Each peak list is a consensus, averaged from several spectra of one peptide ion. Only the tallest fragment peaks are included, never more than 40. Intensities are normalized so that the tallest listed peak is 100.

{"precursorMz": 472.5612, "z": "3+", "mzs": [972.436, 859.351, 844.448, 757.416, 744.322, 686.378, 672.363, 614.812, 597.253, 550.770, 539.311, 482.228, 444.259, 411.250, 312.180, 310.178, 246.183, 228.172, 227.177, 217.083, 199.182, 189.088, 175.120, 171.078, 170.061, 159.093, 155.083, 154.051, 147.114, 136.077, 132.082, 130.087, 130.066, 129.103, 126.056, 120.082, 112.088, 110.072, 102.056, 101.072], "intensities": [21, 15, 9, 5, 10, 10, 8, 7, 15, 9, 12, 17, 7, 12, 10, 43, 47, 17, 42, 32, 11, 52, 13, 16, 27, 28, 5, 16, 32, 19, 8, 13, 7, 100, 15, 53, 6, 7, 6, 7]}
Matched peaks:
- 147.11: y1 +K
- 310.18: y2 +Y
- 482.23: y4 +GD
- 597.25: y5 +D
- 744.32: y6 +F
- 859.35: y7 +D
- 972.44: y8 +I
- 550.77: y9(2+) +K
- 217.08: b2 +SE
- 672.36: b6
- 129.10: y1-H2O
- 130.09: y1-NH3
- 189.09: a2
- 228.17: int(VK)
- 102.06: imm E
- 120.08: imm F
- 136.08: imm Y
ID: SEVKIDFDGDYK (prob. 0.99)
Molecular formula: C63H94N14O23
Cleavages seen: 9 of 11
Order taken from the database: S1-E2, G9-D10

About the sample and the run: Species: Escherichia coli. Fragmented by HCD.